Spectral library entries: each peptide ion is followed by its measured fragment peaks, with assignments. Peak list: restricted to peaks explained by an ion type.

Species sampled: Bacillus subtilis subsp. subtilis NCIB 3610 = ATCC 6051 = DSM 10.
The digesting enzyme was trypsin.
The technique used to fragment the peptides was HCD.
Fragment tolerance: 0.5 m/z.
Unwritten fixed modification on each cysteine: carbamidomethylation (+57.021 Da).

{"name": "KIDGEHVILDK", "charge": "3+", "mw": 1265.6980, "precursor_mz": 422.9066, "mz": [244.1, 262.1, 272.2, 294.2, 340.9, 375.2, 390.2, 455.9, 488.2, 513.2, 570.0, 587.3, 680.2], "intensity": [359, 1000, 416, 342, 872, 829, 339, 417, 838, 432, 567, 498, 464], "ann": ["y2-H2O", "y2", "b5++", "y5++", "b6++", "y3", "b7++", "y8++", "y4", "y9++", "y10++", "y5", "b6"]}
Match confidence: 0.99

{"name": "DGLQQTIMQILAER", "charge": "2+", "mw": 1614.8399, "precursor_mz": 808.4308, "mz": [258.1, 286.1, 304.2, 375.2, 397.2, 488.2, 601.2, 625.1, 729.4, 860.3, 973.5, 1074.5], "intensity": [439, 920, 410, 988, 784, 776, 583, 491, 551, 1000, 473, 656], "ann": ["a3", "b3", "y2", "y3", "b4-NH3", "y4", "y5", "b6-H2O", "y6", "y7", "y8", "y9"]}
Match confidence: 0.99